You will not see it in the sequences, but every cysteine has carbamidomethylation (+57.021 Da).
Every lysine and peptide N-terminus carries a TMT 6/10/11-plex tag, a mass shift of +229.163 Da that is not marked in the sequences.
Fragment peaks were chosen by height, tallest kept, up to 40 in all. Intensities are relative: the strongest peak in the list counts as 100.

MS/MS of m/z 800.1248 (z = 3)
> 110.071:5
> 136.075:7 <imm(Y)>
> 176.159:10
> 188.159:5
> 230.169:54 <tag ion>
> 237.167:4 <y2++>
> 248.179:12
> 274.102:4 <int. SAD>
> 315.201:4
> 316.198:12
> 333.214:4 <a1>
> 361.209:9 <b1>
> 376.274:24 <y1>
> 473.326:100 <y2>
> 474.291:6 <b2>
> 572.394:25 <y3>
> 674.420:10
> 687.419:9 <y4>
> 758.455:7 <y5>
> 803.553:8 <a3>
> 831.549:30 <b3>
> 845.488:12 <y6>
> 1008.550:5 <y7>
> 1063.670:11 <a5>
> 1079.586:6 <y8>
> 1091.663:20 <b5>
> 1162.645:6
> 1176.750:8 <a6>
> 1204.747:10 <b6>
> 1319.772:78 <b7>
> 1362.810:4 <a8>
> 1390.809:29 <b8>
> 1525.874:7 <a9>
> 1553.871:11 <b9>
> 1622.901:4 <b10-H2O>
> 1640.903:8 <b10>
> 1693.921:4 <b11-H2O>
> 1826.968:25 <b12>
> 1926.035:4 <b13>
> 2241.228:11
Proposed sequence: MLKPYIDAYSADVPK
Est. probability: 99%
Mods: only the fixed ones; Elemental formula: C103[13C]12H183N20[15N]3O29S; Intensity explained: 88%; Backbone bonds with an ion: 13 of 14; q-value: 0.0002

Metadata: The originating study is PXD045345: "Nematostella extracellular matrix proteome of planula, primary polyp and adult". The sample was prepared from Nematostella vectensis. Recorded for this sample: material: decellularized mesoglea (extracellular matrix). Digestion was done with trypsin. Instrument: Q Exactive.